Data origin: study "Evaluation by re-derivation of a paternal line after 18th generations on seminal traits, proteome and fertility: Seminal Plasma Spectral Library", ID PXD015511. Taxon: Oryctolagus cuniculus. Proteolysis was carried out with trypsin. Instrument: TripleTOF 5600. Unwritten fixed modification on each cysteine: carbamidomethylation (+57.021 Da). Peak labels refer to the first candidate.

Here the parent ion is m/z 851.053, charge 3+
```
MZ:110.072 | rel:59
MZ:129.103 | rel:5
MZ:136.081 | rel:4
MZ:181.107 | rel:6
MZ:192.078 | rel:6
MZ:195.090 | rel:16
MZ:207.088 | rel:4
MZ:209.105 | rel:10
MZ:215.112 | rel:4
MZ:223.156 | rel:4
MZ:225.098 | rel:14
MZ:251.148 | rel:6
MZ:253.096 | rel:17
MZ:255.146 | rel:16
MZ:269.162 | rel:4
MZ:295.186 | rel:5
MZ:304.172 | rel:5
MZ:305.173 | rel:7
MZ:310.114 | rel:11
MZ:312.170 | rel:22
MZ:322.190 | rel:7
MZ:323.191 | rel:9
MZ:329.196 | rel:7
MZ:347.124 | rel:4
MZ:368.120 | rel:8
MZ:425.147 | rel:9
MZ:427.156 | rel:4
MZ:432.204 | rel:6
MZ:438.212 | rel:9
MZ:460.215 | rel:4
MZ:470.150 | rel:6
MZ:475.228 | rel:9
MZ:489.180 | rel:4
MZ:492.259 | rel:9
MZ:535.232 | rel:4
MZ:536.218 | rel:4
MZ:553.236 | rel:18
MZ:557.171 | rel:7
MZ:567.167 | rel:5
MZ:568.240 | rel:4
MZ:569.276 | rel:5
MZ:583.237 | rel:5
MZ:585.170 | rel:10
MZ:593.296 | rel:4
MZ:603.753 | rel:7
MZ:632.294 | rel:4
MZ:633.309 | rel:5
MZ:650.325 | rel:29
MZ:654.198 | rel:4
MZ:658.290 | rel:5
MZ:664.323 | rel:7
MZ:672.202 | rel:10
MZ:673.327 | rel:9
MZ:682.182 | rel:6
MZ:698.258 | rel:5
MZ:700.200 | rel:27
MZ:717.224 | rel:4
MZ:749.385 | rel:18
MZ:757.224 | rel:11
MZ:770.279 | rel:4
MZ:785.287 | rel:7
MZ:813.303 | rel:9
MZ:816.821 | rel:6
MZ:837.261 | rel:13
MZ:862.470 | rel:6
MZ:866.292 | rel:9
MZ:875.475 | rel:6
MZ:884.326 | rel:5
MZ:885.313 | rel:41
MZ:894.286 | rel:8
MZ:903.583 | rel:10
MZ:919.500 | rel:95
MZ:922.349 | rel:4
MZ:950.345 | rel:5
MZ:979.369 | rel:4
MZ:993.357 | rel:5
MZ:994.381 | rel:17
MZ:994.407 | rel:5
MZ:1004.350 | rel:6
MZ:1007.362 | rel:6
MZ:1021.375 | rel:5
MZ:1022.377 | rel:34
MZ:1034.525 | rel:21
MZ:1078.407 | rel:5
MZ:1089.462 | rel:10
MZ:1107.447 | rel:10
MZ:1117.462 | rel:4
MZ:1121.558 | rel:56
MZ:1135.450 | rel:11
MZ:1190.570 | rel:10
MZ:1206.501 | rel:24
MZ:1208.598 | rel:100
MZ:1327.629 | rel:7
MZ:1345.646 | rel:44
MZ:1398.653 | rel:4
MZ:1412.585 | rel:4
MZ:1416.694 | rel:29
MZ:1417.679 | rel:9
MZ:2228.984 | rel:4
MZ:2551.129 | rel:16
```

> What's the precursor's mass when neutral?
First m/z − 1.00728, then × 3: 2550.137 Da.

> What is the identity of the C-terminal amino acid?
R, arginine.

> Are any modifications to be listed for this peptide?
No, none to report.

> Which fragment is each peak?
329.196 is y3, 492.259 is y4, 593.296 is y5, 650.325 is y6, 749.385 is y7, 862.470 is y8, 919.500 is y9, 1034.525 is y10, 1121.558 is y11, 1208.598 is y12, 1345.646 is y13, 673.327 is y13^2, 1416.694 is y14, 2228.984 is y21, 438.212 is b4, 553.236 is b5, 770.279 is b7, 885.313 is b8, 1022.377 is b9, 1135.450 is b10, 568.240 is b10^2, 1206.501 is b11, 603.753 is b11^2, 816.821 is b15^2, 255.146 is y2-17, 312.170 is y3-17, 475.228 is y4-17, 633.309 is y6-17, 1190.570 is y12-18, 1327.629 is y13-18, 664.323 is y13-18^2, 1398.653 is y14-18, 305.173 is b3-18, 535.232 is b5-18, 536.218 is b5-17, 1004.350 is b9-18, 1117.462 is b10-18, 1412.585 is b13-18, 295.186 is a3, 994.381 is a9, 2551.129 is precursor, 181.107 is internal-AH-28, 195.090 is internal-GH, 207.088 is internal-HS-18, 209.105 is internal-AH, 223.156 is internal-HL-28, 225.098 is internal-HS, 251.148 is internal-HL, 310.114 is internal-GHD, 368.120 is internal-HDD, 427.156 is internal-HSSD, 110.072 is immonium H

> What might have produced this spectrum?
  KGHDDCGDHLAHSSDGLVGTYGPR, very strong, 99%